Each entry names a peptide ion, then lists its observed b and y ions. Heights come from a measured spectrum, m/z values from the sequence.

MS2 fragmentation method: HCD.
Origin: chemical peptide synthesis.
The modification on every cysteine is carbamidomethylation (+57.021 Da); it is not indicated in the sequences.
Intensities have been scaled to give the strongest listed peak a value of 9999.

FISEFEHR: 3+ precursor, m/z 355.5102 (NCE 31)
156.593  600 <y2^2>
175.119  5497 <y1>
261.160  300 <b2>
294.648  1600 <y4^2>
312.178  9198 <y2>
402.685  800 <y6^2>
441.220  4699 <y3>
588.289  9999 <y4>
717.331  2300 <y5>
804.363  4899 <y6>

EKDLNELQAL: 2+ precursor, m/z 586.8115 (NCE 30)
132.102  7402 <y1>
203.139  9999 <y2>
331.198  1200 <y3>
373.172  800 <b3>
421.716  800 <b7^2>
486.256  1500 <b4>
600.299  900 <b5>
729.341  4599 <b6>
842.425  4199 <b7>
970.484  4199 <b8>
1041.521  1899 <b9>

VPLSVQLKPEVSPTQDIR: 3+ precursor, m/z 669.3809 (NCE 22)
197.128  3332 <b2>
288.203  6665 <y2>
571.296  6665 <y10^2>
639.377  3332 <b12^2>
729.389  6665 <y6>
755.915  3332 <y13^2>
805.449  3332 <y14^2>
848.965  9999 <y15^2>
859.970  6665 <b16^2>
905.507  9999 <y16^2>
954.033  3332 <y17^2>

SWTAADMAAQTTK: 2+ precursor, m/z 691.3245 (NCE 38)
147.113  3300 <y1>
248.160  1899 <y2>
274.119  9999 <b2>
310.174  200 <y6^2>
349.208  3200 <y3>
375.166  1600 <b3>
446.203  600 <b4>
477.267  2500 <y4>
548.304  4499 <y5>
619.341  3100 <y6>
632.267  700 <b6>
750.381  3000 <y7>
865.408  3200 <y8>
936.445  3899 <y9>
1007.483  2600 <y10>
1108.530  2700 <y11>

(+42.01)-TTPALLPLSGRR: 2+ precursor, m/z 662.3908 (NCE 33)
175.119  3401 <y1>
331.220  100 <y2>
342.166  1999 <b3>
343.209  2600 <y6^2>
388.242  300 <y3>
399.751  1200 <y7^2>
413.203  5898 <b4>
456.293  800 <y8^2>
475.274  600 <y4>
491.811  200 <y9^2>
526.287  2300 <b5>
540.338  9999 <y10^2>
588.358  200 <y5>
590.862  1899 <y11^2>
639.371  300 <b6>
685.410  7699 <y6>
798.494  1500 <y7>
911.578  700 <y8>
982.616  400 <y9>
1079.668  1100 <y10>
1149.663  500 <b11>

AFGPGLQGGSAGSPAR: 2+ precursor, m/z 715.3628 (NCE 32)
175.119  500 <y1>
219.113  700 <b2>
276.134  400 <b3>
343.209  1300 <y3>
430.208  300 <b5>
430.241  200 <y4>
487.262  1200 <y5>
543.293  900 <b6>
558.299  1000 <y6>
577.799  6899 <y13^2>
606.310  4099 <y14^2>
645.331  900 <y7>
671.351  400 <b7>
679.844  300 <y15^2>
702.353  1800 <y8>
759.374  9999 <y9>
887.433  7499 <y10>
1000.517  1100 <y11>
1057.538  1400 <y12>
1154.591  700 <y13>
1211.613  1000 <y14>

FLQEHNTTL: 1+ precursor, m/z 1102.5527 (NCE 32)
261.160  1400 <b2>
389.218  3501 <b3>
518.261  2700 <b4>
585.299  8700 <y5>
655.320  9799 <b5>
714.342  1899 <y6>
769.363  9999 <b6>
842.400  2700 <y7>
870.410  4799 <b7>
955.484  700 <y8>
971.458  2300 <b8>

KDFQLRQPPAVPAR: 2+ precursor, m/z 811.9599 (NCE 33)
175.119  2199 <y1>
244.129  200 <b2>
343.209  1200 <y3>
391.198  100 <b3>
442.277  200 <y4>
496.293  100 <y9^2>
507.280  200 <b8^2>
552.835  100 <y10^2>
591.325  400 <b10^2>
610.367  300 <y6>
616.865  100 <y11^2>
632.340  200 <b5>
640.859  300 <b11^2>
690.399  9999 <y12^2>
707.420  2300 <y7>
747.912  400 <y13^2>
788.441  600 <b6>
835.478  900 <y8>
916.500  400 <b7>
1181.643  200 <b10>
1280.711  500 <b11>
1448.801  100 <b13>